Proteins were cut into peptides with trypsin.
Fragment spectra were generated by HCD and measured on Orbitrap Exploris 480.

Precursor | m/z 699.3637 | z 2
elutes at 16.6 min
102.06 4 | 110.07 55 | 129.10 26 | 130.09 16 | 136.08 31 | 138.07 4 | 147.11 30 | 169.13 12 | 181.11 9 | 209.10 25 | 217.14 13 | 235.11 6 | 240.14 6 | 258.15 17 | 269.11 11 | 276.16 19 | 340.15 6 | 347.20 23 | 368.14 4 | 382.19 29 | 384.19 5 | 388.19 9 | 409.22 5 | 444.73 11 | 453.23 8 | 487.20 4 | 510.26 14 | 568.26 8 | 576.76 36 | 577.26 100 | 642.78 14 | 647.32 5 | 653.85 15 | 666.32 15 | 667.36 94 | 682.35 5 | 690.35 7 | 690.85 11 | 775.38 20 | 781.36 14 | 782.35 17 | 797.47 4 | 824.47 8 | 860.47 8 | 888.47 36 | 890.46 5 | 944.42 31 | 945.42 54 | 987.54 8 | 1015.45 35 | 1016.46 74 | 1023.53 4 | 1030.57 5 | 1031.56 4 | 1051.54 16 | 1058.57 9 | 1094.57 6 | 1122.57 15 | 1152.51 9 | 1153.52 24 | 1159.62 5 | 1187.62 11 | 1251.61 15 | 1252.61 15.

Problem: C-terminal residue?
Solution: It is lysine (K).

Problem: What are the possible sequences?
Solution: M(ox)TRLEQIYAEK
Probability correct: 0.99
Other candidates: n/a

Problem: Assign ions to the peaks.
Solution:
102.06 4 [imm(E)] | 110.07 55 [?] | 129.10 26 [y1-H2O] | 130.09 16 [y1-NH3] | 136.08 31 [imm(Y)] | 138.07 4 [?] | 147.11 30 [y1] | 169.13 12 [?] | 181.11 9 [?] | 209.10 25 [?] | 217.14 13 [?] | 235.11 6 [?] | 240.14 6 [?] | 258.15 17 [y2-H2O] | 269.11 11 [?] | 276.16 19 [y2] | 340.15 6 [?] | 347.20 23 [y3] | 368.14 4 [?] | 382.19 29 [?] | 384.19 5 [?] | 388.19 9 [b6^2+] | 409.22 5 [?] | 444.73 11 [b7^2+] | 453.23 8 [?] | 487.20 4 [?] | 510.26 14 [y4] | 568.26 8 [?] | 576.76 36 [?] | 577.26 100 [?] | 642.78 14 [?] | 647.32 5 [b5] | 653.85 15 [?] | 666.32 15 [?] | 667.36 94 [p-CH4SO^2+] | 682.35 5 [?] | 690.35 7 [p-H2O^2+] | 690.85 11 [p-NH3^2+] | 775.38 20 [b6] | 781.36 14 [?] | 782.35 17 [?] | 797.47 4 [?] | 824.47 8 [b7-CH4SO] | 860.47 8 [a7] | 888.47 36 [b7] | 890.46 5 [?] | 944.42 31 [?] | 945.42 54 [?] | 987.54 8 [b8-CH4SO] | 1015.45 35 [?] | 1016.46 74 [?] | 1023.53 4 [a8] | 1030.57 5 [?] | 1031.56 4 [?] | 1051.54 16 [b8] | 1058.57 9 [b9-CH4SO] | 1094.57 6 [a9] | 1122.57 15 [b9] | 1152.51 9 [?] | 1153.52 24 [?] | 1159.62 5 [?] | 1187.62 11 [b10-CH4SO] | 1251.61 15 [b10] | 1252.61 15 [b10 iso1].
Likely co-fragmented peptide: IMHAYDQEFSR (2+, m/z 698.82): b3 = 382.19, y3 = 409.22, b4 = 453.23, y5 = 666.32, y6 = 781.36, y7 = 944.42, y8 = 1015.45, y9 = 1152.51